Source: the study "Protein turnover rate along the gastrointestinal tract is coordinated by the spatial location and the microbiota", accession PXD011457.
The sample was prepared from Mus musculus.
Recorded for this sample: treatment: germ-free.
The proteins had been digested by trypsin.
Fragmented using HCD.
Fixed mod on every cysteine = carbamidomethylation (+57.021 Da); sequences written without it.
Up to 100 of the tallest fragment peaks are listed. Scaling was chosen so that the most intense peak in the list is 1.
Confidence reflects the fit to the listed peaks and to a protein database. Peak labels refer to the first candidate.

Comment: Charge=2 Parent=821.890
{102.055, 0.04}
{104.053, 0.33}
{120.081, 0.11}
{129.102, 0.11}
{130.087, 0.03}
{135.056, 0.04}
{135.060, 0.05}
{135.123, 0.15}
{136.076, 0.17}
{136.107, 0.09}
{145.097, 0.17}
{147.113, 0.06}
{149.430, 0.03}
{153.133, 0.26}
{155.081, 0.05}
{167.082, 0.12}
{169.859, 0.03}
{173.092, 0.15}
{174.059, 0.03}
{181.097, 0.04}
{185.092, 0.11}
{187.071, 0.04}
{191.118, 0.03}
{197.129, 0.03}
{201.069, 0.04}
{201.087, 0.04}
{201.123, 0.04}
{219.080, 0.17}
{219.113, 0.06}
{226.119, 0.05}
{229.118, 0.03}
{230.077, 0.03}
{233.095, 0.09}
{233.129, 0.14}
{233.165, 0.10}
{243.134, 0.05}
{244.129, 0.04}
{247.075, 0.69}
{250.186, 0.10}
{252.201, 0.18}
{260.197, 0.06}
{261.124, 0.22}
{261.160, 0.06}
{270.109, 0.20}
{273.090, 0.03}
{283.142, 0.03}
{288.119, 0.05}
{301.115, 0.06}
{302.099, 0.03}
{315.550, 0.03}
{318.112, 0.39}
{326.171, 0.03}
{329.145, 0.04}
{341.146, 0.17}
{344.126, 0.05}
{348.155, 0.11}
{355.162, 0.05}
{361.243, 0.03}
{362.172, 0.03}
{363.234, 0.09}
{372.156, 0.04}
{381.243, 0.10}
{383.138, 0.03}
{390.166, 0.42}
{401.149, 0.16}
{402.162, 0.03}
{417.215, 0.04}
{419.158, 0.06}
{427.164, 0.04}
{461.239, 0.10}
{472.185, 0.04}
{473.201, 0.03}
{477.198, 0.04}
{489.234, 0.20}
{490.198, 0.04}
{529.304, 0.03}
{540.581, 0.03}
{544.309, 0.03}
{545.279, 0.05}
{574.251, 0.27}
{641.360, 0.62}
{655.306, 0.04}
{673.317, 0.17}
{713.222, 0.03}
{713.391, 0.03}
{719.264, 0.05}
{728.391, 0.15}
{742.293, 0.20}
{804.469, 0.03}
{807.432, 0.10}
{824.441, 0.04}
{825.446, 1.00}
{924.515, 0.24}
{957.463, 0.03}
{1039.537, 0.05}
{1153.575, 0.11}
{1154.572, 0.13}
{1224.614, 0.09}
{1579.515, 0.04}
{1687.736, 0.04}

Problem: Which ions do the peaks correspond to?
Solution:
Imm-E: 102.055
Imm-M: 104.053
y1-H2O: 135.123
Imm-Y: 136.076
y1-NH3: 136.107
internal-AT-CO: 145.097
y1: 153.133
internal-AT-H2O: 155.081
internal-PS-H2O: 167.082
internal-AT: 173.092
internal-PS: 185.092
internal-DA: 187.071
internal-VP: 197.129
internal-EV-CO: 201.123
a2: 219.080
internal-ATA-H2O: 226.119
internal-EV: 229.118
internal-ND: 230.077
internal-PY-CO: 233.129
internal-ATA: 244.129
b2: 247.075
y2: 252.201
internal-PY: 261.124
internal-DAT-H2O: 270.109
internal-DAT: 288.119
internal-AND: 301.115
b3: 318.112
internal-NDV: 329.145
internal-SPY: 348.155
y3-H2O: 363.234
internal-PYE-H2O: 372.156
y3: 381.243
internal-PYE: 390.166
b4-H2O: 401.149
internal-TAND: 402.162
b4: 419.158
b5-H2O: 472.185
internal-SPYE: 477.198
internal-PYEV: 489.234
b5: 490.198
y4: 544.309
internal-PSPYE: 574.251
y5: 641.360
internal-PSPYEV: 673.317
b7: 719.264
y6: 728.391
y7-H2O: 807.432
y7: 825.446
y8: 924.515
y9: 1039.537
y10: 1153.575
y10 isotope: 1154.572
y11: 1224.614

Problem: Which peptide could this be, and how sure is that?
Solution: MDATANDVPSPYEVK(+6.02) 0.99

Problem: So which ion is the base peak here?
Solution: The ion observed at m/z 825.446 is y7. It represents the last 7 residues (PSPYEVK), charge 1+.